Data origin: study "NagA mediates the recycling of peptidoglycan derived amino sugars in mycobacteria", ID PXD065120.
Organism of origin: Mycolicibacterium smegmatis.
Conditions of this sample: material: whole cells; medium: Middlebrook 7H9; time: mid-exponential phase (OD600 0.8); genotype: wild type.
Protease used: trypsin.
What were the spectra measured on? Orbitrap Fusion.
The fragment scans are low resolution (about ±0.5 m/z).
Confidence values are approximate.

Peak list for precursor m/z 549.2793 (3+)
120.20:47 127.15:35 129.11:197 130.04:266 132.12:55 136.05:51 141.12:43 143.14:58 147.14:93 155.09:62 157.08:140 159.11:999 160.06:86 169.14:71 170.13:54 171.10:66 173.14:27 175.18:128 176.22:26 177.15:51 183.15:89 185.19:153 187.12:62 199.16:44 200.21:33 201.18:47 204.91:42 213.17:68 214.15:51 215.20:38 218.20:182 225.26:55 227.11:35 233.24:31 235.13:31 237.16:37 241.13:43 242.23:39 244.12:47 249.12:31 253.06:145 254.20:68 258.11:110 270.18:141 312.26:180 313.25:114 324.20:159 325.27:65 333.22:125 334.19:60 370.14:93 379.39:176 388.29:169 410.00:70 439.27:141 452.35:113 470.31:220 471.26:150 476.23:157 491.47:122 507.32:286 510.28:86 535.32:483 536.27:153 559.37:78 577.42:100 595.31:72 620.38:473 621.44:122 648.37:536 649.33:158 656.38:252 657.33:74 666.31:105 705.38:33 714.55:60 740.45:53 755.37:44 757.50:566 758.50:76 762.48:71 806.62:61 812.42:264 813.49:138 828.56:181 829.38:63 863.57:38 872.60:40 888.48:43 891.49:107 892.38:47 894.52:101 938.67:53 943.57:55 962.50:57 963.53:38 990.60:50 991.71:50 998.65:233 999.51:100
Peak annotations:
ion	m/z
Imm-F	120.20
y1-H2O or a1	129.11
y1	147.14
Imm-W	159.11
y2-NH3	201.18
y2	218.20
y3	333.22
b4-H2O	370.14
b4	388.29
y4	470.31
a5	507.32
b5	535.32
b5 M+1	536.27
a6	620.38
b6	648.37
b6 M+1	649.33
y5	656.38
y6	755.37
y7	812.42
y7 M+1	813.49
b8	891.49
b8 M+1	892.38
b9	990.60
y8	998.65
y8 M+1	999.51
Best candidate: RGSSFLWGVWHDAK (prob. 99%)
Modified residues: none
Chemical formula: C77H108N22O19
Monoisotopic mass: 1644.8161 Da
Mass error: -0.0 ppm
Matched intensity: 46%
Bonds covered: 10 of 13
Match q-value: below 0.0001
Source protein: Flavin-containing monooxygenase FMO (MSMEI_1641, I7FGZ2)
Taxon: Mycolicibacterium smegmatis